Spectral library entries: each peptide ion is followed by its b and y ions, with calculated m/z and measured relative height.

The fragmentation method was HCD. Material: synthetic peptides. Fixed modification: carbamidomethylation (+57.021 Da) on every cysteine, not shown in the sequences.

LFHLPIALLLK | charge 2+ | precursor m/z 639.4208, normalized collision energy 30
147.113[0.137] "y1"
260.197[0.110] "y2"
261.160[0.128] "b2"
373.281[0.058] "y3"
398.219[0.771] "b3"
453.284[0.044] "b8²⁺"
509.345[0.849] "y9²⁺"
511.303[0.366] "b4"
582.879[0.155] "y10²⁺"
767.539[1.000] "y7"
792.477[0.037] "b7"
880.623[0.288] "y8"
905.561[0.069] "b8"
1017.682[0.119] "y9"

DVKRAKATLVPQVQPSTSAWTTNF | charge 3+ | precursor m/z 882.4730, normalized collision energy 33
166.086[0.249] "y1"
280.129[0.729] "y2"
381.177[0.173] "y3"
435.761[0.080] "b8²⁺"
482.225[0.106] "y4"
492.303[0.292] "b9²⁺"
499.299[0.059] "b4"
541.838[1.000] "b10²⁺"
570.336[0.026] "b5"
590.364[0.071] "b11²⁺"
654.393[0.351] "b12²⁺"
668.304[0.056] "y5"
698.431[0.079] "b6"
703.928[0.285] "b13²⁺"
767.957[0.794] "b14²⁺"
769.468[0.092] "b7"
816.483[0.026] "b15²⁺"
859.999[0.045] "b16²⁺"
870.516[0.048] "b8"
910.523[0.033] "b17²⁺"
954.039[0.082] "b18²⁺"
983.600[0.211] "b9"
989.558[0.354] "b19²⁺"
1082.668[0.937] "b10"
1111.505[0.032] "y10"
1133.121[0.037] "b21²⁺"
1183.645[0.031] "b22²⁺"
1307.779[0.044] "b12"
1406.848[0.054] "b13"

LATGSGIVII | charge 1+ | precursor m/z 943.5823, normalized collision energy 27
185.128[0.013] "b2"
245.186[0.049] "y2"
286.176[0.024] "b3"
343.198[0.034] "b4"
344.254[0.025] "y3"
430.230[0.055] "b5"
457.338[0.007] "y4"
487.251[0.406] "b6"
600.335[0.718] "b7"
658.413[0.024] "y7"
699.404[1.000] "b8"
759.461[0.059] "y8"
812.488[0.358] "b9"
830.498[0.010] "y9"

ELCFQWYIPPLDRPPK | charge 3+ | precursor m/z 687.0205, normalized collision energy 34
147.113[0.037] "y1"
171.113[0.009] "y3²⁺"
243.134[0.033] "b2"
244.166[0.010] "y2"
249.163[0.029] "y4²⁺"
341.218[0.026] "y3"
403.165[0.042] "b3"
411.745[0.240] "y7²⁺"
460.272[0.791] "y8²⁺"
497.319[0.072] "y4"
516.814[0.017] "y9²⁺"
550.233[0.013] "b4"
612.346[0.064] "y5"
678.292[0.038] "b5"
691.385[0.013] "y11²⁺"
725.430[0.068] "y6"
755.414[0.009] "y12²⁺"
822.483[0.400] "y7"
864.371[0.078] "b6"
919.536[1.000] "y8"
965.506[0.012] "y15²⁺"
1027.434[0.038] "b7"
1032.620[0.073] "y9"
1140.518[0.009] "b8"
1195.683[0.048] "y10"
1381.763[0.018] "y11"

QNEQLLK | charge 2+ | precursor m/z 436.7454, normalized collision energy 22
147.113[1.000] "y1"
260.197[0.403] "y2"
372.151[0.059] "b3"
373.281[0.302] "y3"
501.340[0.211] "y4"
630.382[0.473] "y5"